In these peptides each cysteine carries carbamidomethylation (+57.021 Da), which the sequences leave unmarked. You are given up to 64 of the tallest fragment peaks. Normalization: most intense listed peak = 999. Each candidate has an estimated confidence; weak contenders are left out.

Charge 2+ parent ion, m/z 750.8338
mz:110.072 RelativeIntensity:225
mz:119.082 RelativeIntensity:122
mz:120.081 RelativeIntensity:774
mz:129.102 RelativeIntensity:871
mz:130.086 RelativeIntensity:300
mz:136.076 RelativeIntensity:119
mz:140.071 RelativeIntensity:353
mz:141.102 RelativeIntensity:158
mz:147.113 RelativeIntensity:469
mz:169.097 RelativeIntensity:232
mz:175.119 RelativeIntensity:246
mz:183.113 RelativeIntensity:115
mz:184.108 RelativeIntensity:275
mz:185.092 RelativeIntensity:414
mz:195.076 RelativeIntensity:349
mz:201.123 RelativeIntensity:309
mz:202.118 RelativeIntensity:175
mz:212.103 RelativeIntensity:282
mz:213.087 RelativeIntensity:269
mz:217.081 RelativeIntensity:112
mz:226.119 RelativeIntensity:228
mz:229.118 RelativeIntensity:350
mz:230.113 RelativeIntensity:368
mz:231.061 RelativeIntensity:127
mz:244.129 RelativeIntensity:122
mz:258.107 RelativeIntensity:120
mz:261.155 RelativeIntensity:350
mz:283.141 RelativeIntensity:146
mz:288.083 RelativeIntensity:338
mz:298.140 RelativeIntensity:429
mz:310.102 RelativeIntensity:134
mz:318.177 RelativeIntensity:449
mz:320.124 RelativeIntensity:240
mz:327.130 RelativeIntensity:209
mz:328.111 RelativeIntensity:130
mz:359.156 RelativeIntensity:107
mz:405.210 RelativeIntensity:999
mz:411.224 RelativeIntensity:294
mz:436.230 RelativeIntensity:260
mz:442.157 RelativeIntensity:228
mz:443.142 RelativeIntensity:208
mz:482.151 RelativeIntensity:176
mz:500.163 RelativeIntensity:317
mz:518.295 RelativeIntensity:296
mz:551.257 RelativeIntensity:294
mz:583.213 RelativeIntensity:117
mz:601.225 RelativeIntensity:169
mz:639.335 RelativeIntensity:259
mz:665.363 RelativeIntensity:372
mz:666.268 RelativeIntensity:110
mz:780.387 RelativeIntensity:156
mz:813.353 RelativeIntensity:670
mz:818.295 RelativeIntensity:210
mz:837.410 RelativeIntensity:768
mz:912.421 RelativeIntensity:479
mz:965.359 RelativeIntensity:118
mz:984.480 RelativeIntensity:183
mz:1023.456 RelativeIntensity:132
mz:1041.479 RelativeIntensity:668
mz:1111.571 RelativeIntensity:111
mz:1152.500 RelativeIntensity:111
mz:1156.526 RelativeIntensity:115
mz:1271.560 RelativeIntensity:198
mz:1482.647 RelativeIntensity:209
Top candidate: QTDDGFGDFLSGNK
Match probability: 99%
Molecular formula: C64H93N17O25 | Calculated monoisotopic mass: 1499.6529 Da | Mass error: +0.1 ppm | Explained intensity: 56% | Backbone bonds with an ion: 11 of 13 | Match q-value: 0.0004
Ions assigned:
mz,ion
120.081,immonium F
129.102,y(1)-H2O+
130.086,y(1)-NH3+
147.113,y(1)+
183.113,internal LS-H2O
201.123,internal LS
202.118,a(2)+
212.103,b(2)-H2O+
213.087,b(2)-NH3+
217.081,internal TD
230.113,b(2)+
231.061,internal DD
244.129,y(2)-NH3+
261.155,y(2)+
288.083,internal DDG
318.177,y(3)+
320.124,internal DGF
327.130,b(3)-H2O+
328.111,b(3)-NH3+
405.210,y(4)+
442.157,b(4)-H2O+
443.142,b(4)-NH3+
500.163,b(5)-NH3+
518.295,y(5)+
665.363,y(6)+
780.387,y(7)+
818.295,b(8)-H2O+
837.410,y(8)+
965.359,b(9)-H2O+
984.480,y(9)+
1156.526,y(11)+
1271.560,y(12)+

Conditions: The study covers Spodoptera frugiperda and Trichoplusia ni. For digestion, trypsin was used. Charge deconvolution was applied to those fragments whose charge was readable.